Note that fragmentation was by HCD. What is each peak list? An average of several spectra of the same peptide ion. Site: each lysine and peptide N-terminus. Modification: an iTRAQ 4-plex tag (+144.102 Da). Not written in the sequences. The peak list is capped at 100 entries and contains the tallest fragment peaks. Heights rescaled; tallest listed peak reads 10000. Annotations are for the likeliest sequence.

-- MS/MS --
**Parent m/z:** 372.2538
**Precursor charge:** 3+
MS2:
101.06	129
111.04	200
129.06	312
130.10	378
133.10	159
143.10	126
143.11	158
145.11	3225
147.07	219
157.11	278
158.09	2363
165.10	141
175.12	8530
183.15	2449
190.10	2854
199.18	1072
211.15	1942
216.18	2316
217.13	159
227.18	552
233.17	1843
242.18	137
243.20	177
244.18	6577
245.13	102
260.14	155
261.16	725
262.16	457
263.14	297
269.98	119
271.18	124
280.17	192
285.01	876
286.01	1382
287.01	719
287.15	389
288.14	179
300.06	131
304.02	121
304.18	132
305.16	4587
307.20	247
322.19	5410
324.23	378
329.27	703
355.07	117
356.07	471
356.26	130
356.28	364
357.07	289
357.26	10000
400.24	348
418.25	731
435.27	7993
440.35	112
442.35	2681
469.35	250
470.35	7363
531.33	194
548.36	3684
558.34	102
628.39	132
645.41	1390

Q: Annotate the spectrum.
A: y1 (175.12), y2 (322.19), y3 (435.27), y4 (548.36), y5 (645.41), b1 (244.18), b2 (357.26), b3 (470.35), y1-H2O (157.11), y1-NH3 (158.09), y2-H2O (304.18), y2-NH3 (305.16), y3-NH3 (418.25), y4-NH3 (531.33), y5-NH3 (628.39), a1 (216.18), a2 (329.27), a3 (442.35), internal LP-CO (183.15), internal LL-CO (199.18), internal LP (211.15), internal LL (227.18), internal IF-CO (233.17), internal IF (261.16), internal LLP (324.23), whole tag (145.11)

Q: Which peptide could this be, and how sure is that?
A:
#1 VLLPLIFR (99%)

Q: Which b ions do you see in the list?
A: b1, b2 and b3.

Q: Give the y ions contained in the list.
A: y1, y2, y3, y4 and y5.

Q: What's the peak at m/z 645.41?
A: The identity of the m/z 645.41 peak is y5: the last 5 residues (PLIFR), charge 1+.